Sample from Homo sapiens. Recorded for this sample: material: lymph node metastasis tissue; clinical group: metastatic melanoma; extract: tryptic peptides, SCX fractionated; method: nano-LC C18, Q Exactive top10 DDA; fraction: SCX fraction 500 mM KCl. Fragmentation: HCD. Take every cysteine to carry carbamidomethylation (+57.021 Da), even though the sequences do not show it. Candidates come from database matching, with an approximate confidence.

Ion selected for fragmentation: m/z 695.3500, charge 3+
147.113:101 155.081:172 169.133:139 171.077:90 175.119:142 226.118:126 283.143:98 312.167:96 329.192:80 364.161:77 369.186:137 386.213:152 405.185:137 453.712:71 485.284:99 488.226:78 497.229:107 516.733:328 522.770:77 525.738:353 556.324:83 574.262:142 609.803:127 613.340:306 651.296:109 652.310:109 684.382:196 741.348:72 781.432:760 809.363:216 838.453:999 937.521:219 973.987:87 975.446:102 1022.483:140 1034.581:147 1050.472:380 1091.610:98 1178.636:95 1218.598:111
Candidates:
#1 HGNRGETGPSGPVGPAGAVGPRG (confidence 0.99)
Monoisotopic mass: 2083.0307 Da; Explained intensity: 86%; Bonds covered: 15 of 22; Source protein: Collagen alpha-2(I) chain (COL1A2, P08123); Precursor neutral mass: 2083.028 Da
Fragment ions:
GP internal: 155.081
GPA internal: 226.118
y3-17: 312.167
y3: 329.192
y4-17: 369.186
y4: 386.213
b8(2+): 405.185
b9(2+): 453.712
y5: 485.284
b10-18(2+): 488.226
b10(2+): 497.229
b11-18(2+): 516.733
b11(2+): 525.738
y6: 556.324
b12(2+): 574.262
y7: 613.340
b6: 651.296
b14(2+): 652.310
y8: 684.382
y9: 781.432
b8: 809.363
y10: 838.453
y11: 937.521
y22(2+): 973.987
b10-18: 975.446
a11: 1022.483
y12: 1034.581
b11: 1050.472
y13: 1091.610
y14: 1178.636